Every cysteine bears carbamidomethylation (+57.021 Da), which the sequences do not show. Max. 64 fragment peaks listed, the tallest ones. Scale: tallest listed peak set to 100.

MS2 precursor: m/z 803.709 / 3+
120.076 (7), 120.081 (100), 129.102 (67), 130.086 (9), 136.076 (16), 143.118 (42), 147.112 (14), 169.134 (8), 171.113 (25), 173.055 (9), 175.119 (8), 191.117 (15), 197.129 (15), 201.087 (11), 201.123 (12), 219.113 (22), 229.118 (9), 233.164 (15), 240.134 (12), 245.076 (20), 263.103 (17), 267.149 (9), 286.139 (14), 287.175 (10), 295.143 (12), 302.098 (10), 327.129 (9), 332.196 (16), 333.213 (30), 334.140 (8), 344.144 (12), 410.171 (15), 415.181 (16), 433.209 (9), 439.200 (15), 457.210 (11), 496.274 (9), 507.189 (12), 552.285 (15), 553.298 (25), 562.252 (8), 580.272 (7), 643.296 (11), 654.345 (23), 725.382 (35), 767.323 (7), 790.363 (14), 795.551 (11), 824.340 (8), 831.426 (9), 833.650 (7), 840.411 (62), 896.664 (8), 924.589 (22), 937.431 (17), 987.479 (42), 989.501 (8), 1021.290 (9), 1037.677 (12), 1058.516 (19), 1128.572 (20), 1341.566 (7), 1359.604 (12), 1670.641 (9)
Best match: AVEDLDFFIGDEAFDATGYSVK
Confidence in the match: high
Calculated mass: 2408.1060 Da; Share of listed intensity explained: 72%; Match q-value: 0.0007; Observed mass: 2408.105 Da
Peak assignments:
147.112: y1 +K
333.213: y3 +SV
496.274: y4 +Y
553.298: y5 +G
654.345: y6 +T
725.382: y7 +A
840.411: y8 +D
987.479: y9 +F
1058.516: y10 +A
1359.604: y13 +GDE
171.113: b2 +AV
415.181: b4 +ED
643.296: b6 +LD
790.363: b7 +F
937.431: b8 +F
129.102: y1-H2O
130.086: y1-NH3
143.118: a2
173.055: int(GD)
191.117: int(AF-CO)
201.087: int(EA)
201.123: int(VE-CO)
219.113: int(AF)
229.118: int(VE)
245.076: int(ED)
263.103: int(DF)
267.149: int(FF-CO)
286.139: int(IGD)
295.143: int(FF)
302.098: int(GDE)
334.140: int(AFD)
344.144: int(VED)
410.171: int(DFF)
433.209: int(FIGD)
120.081: immonium F
136.076: immonium Y

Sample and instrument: enzyme=trypsin. Instrument of acquisition: Orbitrap Fusion.